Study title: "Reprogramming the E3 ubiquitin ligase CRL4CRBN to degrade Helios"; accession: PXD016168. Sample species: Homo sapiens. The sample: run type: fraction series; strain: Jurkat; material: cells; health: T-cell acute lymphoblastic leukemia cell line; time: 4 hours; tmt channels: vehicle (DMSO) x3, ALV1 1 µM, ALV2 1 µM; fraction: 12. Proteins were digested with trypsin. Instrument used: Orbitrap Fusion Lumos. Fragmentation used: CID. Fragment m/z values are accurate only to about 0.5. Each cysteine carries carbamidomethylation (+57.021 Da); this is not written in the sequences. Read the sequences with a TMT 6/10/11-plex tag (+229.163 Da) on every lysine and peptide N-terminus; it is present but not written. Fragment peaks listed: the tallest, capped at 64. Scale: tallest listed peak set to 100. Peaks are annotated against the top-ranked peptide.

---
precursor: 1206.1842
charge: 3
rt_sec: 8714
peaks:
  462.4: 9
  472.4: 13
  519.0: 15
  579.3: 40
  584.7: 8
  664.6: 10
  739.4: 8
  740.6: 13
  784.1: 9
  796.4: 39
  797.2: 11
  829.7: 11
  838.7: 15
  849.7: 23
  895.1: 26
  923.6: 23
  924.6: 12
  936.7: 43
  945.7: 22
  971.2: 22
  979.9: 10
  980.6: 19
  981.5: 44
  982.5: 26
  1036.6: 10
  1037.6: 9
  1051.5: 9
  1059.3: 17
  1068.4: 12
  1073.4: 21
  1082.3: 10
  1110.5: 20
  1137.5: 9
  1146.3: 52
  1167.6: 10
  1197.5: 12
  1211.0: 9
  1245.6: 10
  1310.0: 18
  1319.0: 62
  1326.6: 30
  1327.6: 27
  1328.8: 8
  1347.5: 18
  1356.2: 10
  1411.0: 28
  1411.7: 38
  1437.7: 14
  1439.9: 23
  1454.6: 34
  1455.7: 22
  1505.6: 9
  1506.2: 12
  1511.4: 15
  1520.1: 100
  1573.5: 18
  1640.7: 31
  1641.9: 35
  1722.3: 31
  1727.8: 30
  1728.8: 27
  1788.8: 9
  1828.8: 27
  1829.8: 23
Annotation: 462.4 = b6 2+, 472.4 = b2, 519.0 = b7 2+, 579.3 = y4, 664.6 = b9 2+, 739.4 = y5, 796.4 = y6, 838.7 = b12 2+, 895.1 = b13 2+, 923.6 = b6, 924.6 = b6 isotope, 936.7 = b14-H2O 2+, 945.7 = b14 2+, 981.5 = y8, 982.5 = y8 isotope, 1036.6 = b7, 1051.5 = y17 2+, 1082.3 = b16 2+, 1110.5 = y9, 1146.3 = b17 2+, 1167.6 = b8, 1197.5 = y10, 1211.0 = b18 2+, 1319.0 = b20 2+, 1326.6 = y11, 1347.5 = y22 2+ or b21 2+, 1411.0 = b22 2+, 1439.9 = b23 2+, 1454.6 = y12, 1455.7 = y12 isotope, 1520.1 = b24 2+, 1573.5 = y26 2+, 1640.7 = y13, 1641.9 = b26 2+, 1727.8 = y14, 1728.8 = y14 isotope, 1788.8 = b13, 1828.8 = y15, 1829.8 = y15 isotope
Candidate sequences: {"IEPCGHLMCTSCLTSWQESEGQGCPFCR": 0.99}
Elemental formula: C146[13C]4H231N42[15N]O49S6; Error: -0.7 ppm; Share of listed intensity explained: 72%; Bond coverage: 19 of 27; Source protein: E3 ubiquitin-protein ligase CBL (CBL, P22681); Location: 393-420; Organism: Homo sapiens